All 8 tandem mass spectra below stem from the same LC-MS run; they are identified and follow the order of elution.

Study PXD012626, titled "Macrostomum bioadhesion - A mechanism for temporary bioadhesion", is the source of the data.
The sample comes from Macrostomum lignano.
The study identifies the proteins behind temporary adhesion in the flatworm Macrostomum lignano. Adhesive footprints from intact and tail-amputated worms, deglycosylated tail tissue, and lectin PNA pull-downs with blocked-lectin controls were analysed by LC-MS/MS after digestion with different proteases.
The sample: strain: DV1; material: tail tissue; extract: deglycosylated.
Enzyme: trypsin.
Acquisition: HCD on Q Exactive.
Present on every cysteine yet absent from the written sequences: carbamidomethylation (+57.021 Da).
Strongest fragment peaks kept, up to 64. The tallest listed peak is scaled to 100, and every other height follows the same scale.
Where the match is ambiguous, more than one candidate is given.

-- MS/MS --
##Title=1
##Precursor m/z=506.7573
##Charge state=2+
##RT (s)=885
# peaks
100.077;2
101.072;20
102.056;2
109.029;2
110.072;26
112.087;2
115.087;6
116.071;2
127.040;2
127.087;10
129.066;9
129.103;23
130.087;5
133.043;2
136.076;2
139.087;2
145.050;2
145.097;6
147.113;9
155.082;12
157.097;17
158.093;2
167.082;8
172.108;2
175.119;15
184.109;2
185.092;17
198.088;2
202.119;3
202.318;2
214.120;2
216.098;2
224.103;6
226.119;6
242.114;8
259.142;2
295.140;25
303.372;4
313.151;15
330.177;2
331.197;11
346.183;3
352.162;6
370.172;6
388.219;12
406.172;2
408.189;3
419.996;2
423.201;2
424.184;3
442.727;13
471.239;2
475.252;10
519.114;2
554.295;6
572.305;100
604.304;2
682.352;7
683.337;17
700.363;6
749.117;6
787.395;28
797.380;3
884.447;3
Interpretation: AGPSQPSGPSK (prob. 99%)
Theoretical neutral mass: 1011.4985 Da
Precursor error: +1.5 ppm
Bonds covered: 9 of 10
Peak identities: 147.113 [y1] | 331.197 [y3] | 388.219 [y4] | 475.252 [y5] | 572.305 [y6] | 700.363 [y7] | 787.395 [y8] | 884.447 [y9] | 442.727 [y9(2+)] | 471.239 [y10(2+)] | 129.066 [b2] | 226.119 [b3] | 313.151 [b4] | 129.103 [y1-H2O] | 130.087 [y1-NH3] | 554.295 [y6-H2O] | 682.352 [y7-H2O] | 683.337 [y7-NH3] | 295.140 [b4-H2O] | 423.201 [b5-H2O] | 424.184 [b5-NH3] | 101.072 [a2] | 127.087 [int(GP-CO)] | 155.082 [int(GP)] | 157.097 [int(PS-CO)] | 167.082 [int(PS-H2O)] | 185.092 [int(PS)] | 198.088 [int(SQ-H2O)] | 216.098 [int(SQ)] | 224.103 [int(GPS-H2O)] | 242.114 [int(GPS)] | 370.172 [int(GPSQ)]

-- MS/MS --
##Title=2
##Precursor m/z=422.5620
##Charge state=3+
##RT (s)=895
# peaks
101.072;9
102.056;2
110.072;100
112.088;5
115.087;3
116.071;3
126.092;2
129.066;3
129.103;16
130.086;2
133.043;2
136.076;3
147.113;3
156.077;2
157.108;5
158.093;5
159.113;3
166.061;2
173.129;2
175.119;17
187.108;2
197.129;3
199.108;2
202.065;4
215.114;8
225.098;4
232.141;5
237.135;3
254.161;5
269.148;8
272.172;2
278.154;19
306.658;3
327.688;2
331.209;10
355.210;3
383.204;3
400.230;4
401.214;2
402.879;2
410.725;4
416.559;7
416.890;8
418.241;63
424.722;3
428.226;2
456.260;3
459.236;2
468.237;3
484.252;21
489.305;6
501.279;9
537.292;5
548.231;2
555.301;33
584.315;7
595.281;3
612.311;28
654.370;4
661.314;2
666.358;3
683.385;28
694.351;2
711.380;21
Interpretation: RPTEQVHSVGR (prob. 99%)
Theoretical neutral mass: 1264.6636 Da
Precursor error: +0.4 ppm
Bonds covered: 9 of 10
Peak identities: 175.119 [y1] | 232.141 [y2] | 331.209 [y3] | 418.241 [y4] | 555.301 [y5] | 278.154 [y5(2+)] | 654.370 [y6] | 327.688 [y6(2+)] | 254.161 [b2] | 355.210 [b3] | 484.252 [b4] | 612.311 [b5] | 306.658 [b5(2+)] | 711.380 [b6] | 424.722 [b7(2+)] | 468.237 [b8(2+)] | 157.108 [y1-H2O] | 158.093 [y1-NH3] | 215.114 [y2-NH3] | 400.230 [y4-H2O] | 401.214 [y4-NH3] | 537.292 [y5-H2O] | 269.148 [y5-H2O(2+)] | 383.204 [y7-NH3(2+)] | 237.135 [b2-NH3] | 595.281 [b5-NH3] | 694.351 [b6-NH3] | 459.236 [b8-H2O(2+)] | 456.260 [a4] | 584.315 [a5] | 683.385 [a6] | 416.559 [prec-H2O(3+)] | 416.890 [prec-NH3(3+)] | 159.113 [int(SV-CO)] | 187.108 [int(SV)] | 199.108 [int(PT)] | 225.098 [int(HS)] | 101.072 [Imm-Q] | 102.056 [Imm-E] | 110.072 [Imm-H] | 112.088 [Imm-R-NH3]

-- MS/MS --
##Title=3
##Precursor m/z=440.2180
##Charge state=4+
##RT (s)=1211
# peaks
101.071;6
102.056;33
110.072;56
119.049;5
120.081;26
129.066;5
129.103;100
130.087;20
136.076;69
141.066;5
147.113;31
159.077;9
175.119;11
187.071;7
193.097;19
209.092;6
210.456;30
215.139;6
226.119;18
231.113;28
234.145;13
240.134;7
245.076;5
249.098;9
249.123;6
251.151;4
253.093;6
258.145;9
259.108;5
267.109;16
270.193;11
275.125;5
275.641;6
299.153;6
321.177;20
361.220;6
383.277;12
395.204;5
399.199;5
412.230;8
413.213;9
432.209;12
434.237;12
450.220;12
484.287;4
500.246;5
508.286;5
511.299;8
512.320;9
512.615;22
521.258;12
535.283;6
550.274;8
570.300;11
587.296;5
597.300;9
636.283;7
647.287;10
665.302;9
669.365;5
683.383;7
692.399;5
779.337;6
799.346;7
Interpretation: LKEHLEDEVDHHEK (prob. 90%)
Theoretical neutral mass: 1756.8380 Da
Precursor error: +2.8 ppm
Bonds covered: 5 of 13
Peak identities: 147.113 [y1] | 413.213 [y3] | 550.274 [y4] | 275.641 [y4(2+)] | 665.302 [y5] | 508.286 [b4] | 129.103 [y1-H2O] | 130.087 [y1-NH3] | 258.145 [y2-H2O] | 395.204 [y3-H2O] | 647.287 [y5-H2O] | 102.056 [Imm-E] | 110.072 [Imm-H]

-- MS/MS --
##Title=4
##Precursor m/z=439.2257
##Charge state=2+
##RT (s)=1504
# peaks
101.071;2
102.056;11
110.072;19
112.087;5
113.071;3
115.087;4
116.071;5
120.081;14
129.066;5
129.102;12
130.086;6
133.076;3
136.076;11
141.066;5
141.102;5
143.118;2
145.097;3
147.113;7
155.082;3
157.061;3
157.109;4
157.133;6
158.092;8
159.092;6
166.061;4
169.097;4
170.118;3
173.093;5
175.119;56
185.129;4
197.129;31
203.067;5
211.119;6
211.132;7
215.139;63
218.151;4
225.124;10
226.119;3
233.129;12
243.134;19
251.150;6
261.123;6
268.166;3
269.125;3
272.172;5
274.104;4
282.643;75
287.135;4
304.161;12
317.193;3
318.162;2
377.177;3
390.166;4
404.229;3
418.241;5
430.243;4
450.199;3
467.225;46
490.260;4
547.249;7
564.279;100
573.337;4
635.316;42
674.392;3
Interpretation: ELAPYER (prob. 99%)
Theoretical neutral mass: 876.4341 Da
Precursor error: +3.1 ppm
Bonds covered: 5 of 6
Peak identities: 175.119 [y1] | 304.161 [y2] | 467.225 [y3] | 564.279 [y4] | 282.643 [y4(2+)] | 635.316 [y5] | 318.162 [y5(2+)] | 243.134 [b2] | 157.109 [y1-H2O] | 158.092 [y1-NH3] | 287.135 [y2-NH3] | 450.199 [y3-NH3] | 547.249 [y4-NH3] | 225.124 [b2-H2O] | 102.056 [a1] | 215.139 [a2] | 141.102 [int(AP-CO)] | 157.133 [int(LA-CO)] | 169.097 [int(AP)] | 185.129 [int(LA)] | 233.129 [int(PY-CO)] | 261.123 [int(PY)] | 390.166 [int(PYE)] | 112.087 [Imm-R-NH3] | 136.076 [Imm-Y]

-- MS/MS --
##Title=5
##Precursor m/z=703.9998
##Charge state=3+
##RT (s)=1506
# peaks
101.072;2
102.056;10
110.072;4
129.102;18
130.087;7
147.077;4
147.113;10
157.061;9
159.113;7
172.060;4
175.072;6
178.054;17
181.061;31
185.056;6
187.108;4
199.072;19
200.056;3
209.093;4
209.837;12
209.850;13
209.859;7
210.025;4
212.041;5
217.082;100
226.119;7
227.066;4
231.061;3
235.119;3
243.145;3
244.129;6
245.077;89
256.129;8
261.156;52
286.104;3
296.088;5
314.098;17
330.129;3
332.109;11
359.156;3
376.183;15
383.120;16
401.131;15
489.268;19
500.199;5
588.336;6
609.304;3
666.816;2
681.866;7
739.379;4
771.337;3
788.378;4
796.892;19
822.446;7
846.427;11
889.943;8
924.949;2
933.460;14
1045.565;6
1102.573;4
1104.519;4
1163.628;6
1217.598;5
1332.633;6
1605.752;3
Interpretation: DESSVDDAQANRPHVLDNK (prob. 99%)
Theoretical neutral mass: 2108.9723 Da
Precursor error: +2.5 ppm
Bonds covered: 13 of 18
Peak identities: 147.113 [y1] | 261.156 [y2] | 376.183 [y3] | 489.268 [y4] | 588.336 [y5] | 822.446 [y7] | 1163.628 [y10] | 681.866 [y12(2+)] | 739.379 [y13(2+)] | 796.892 [y14(2+)] | 846.427 [y15(2+)] | 889.943 [y16(2+)] | 933.460 [y17(2+)] | 245.077 [b2] | 332.109 [b3] | 129.102 [y1-H2O] | 130.087 [y1-NH3] | 243.145 [y2-H2O] | 244.129 [y2-NH3] | 359.156 [y3-NH3] | 788.378 [y14-NH3(2+)] | 924.949 [y17-NH3(2+)] | 227.066 [b2-H2O] | 314.098 [b3-H2O] | 401.131 [b4-H2O] | 500.199 [b5-H2O] | 217.082 [a2] | 147.077 [int(SS-CO)] | 157.061 [int(SS-H2O)] | 159.113 [int(SV-CO)] | 175.072 [int(SS)] | 187.108 [int(SV)] | 231.061 [int(DD)] | 235.119 [int(PH)] | 330.129 [int(VDD)] | 101.072 [Imm-Q] | 102.056 [Imm-E] | 110.072 [Imm-H]

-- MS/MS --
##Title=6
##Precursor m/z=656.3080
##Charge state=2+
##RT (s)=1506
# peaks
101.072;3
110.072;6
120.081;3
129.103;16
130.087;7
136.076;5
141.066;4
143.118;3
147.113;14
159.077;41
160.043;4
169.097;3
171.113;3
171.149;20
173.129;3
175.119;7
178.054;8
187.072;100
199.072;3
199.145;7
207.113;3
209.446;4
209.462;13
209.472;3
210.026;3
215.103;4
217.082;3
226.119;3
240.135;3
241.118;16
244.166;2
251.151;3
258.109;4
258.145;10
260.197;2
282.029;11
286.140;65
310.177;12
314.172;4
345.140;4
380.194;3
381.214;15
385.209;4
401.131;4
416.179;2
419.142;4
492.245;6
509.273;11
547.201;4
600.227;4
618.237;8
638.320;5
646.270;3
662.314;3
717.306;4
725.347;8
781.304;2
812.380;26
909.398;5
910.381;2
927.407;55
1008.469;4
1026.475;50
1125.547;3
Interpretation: DAVVDSSEQAYK (prob. 99%)
Theoretical neutral mass: 1310.5990 Da
Precursor error: +1.8 ppm
Bonds covered: 10 of 11
Peak identities: 147.113 [y1] | 310.177 [y2] | 381.214 [y3] | 509.273 [y4] | 638.320 [y5] | 725.347 [y6] | 812.380 [y7] | 927.407 [y8] | 1026.475 [y9] | 1125.547 [y10] | 187.072 [b2] | 286.140 [b3] | 385.209 [b4] | 129.103 [y1-H2O] | 130.087 [y1-NH3] | 492.245 [y4-NH3] | 909.398 [y8-H2O] | 910.381 [y8-NH3] | 1008.469 [y9-H2O] | 159.077 [a2] | 258.145 [a3] | 143.118 [int(AV-CO)] | 171.113 [int(AV)] | 171.149 [int(VV-CO)] | 199.072 [int(SE-H2O)] | 199.145 [int(VV)] | 215.103 [int(VD)] | 217.082 [int(SE)] | 258.109 [int(EQ)] | 314.172 [int(VVD)] | 345.140 [int(SEQ)] | 416.179 [int(SEQA)] | 419.142 [int(DSSE)] | 101.072 [Imm-Q] | 136.076 [Imm-Y]

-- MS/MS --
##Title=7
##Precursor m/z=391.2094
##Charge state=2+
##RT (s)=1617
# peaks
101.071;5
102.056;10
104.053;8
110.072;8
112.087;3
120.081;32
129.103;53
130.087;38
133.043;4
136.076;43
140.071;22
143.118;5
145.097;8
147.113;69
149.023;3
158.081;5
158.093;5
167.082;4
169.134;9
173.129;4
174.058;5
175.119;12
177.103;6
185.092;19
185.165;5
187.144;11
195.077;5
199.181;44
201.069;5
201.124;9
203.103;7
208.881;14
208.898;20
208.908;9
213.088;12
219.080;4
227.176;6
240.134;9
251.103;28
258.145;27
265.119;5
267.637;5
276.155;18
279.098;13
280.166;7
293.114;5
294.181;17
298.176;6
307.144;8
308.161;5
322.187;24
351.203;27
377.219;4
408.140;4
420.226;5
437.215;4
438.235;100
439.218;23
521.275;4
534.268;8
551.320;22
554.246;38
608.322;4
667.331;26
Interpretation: ETISGFK (prob. 99%)
Theoretical neutral mass: 780.4018 Da
Precursor error: +3.2 ppm
Bonds covered: 5 of 6
Peak identities: 147.113 [y1] | 294.181 [y2] | 351.203 [y3] | 438.235 [y4] | 551.320 [y5] | 129.103 [y1-H2O] | 130.087 [y1-NH3] | 420.226 [y4-H2O] | 213.088 [b2-H2O] | 102.056 [a1] | 203.103 [a2] | 240.134 [int(ISG-H2O)] | 258.145 [int(ISG)] | 120.081 [Imm-F]

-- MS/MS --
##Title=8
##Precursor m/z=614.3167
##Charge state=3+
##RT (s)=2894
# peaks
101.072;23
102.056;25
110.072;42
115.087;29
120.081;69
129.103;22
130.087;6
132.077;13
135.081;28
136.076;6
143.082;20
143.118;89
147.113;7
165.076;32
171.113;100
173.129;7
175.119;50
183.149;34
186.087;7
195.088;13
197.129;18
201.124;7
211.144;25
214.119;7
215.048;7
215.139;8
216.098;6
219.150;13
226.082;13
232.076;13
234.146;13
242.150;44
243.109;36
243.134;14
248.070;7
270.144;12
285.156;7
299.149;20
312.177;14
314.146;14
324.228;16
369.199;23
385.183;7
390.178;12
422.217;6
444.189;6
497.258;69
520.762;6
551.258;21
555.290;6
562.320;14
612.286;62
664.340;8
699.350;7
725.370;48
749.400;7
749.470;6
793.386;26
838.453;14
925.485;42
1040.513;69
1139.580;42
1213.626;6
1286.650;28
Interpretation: VAAANQFVDSLIDQGHR (prob. 99%)
Theoretical neutral mass: 1839.9228 Da
Precursor error: +3.0 ppm
Bonds covered: 13 of 16
Peak identities: 175.119 [y1] | 312.177 [y2] | 369.199 [y3] | 497.258 [y4] | 612.286 [y5] | 725.370 [y6] | 838.453 [y7] | 925.485 [y8] | 1040.513 [y9] | 520.762 [y9(2+)] | 1139.580 [y10] | 1286.650 [y11] | 171.113 [b2] | 242.150 [b3] | 555.290 [b6] | 699.350 [y12-NH3(2+)] | 143.118 [a2] | 115.087 [int(AA-CO)] | 143.082 [int(AA)] | 173.129 [int(SL-CO)] | 186.087 [int(AN)] | 195.088 [int(GH)] | 201.124 [int(SL)] | 214.119 [int(AAA)] | 243.109 [int(NQ)] | 314.146 [int(ANQ)] | 385.183 [int(AANQ)] | 390.178 [int(NQF)] | 101.072 [Imm-Q] | 110.072 [Imm-H] | 120.081 [Imm-F]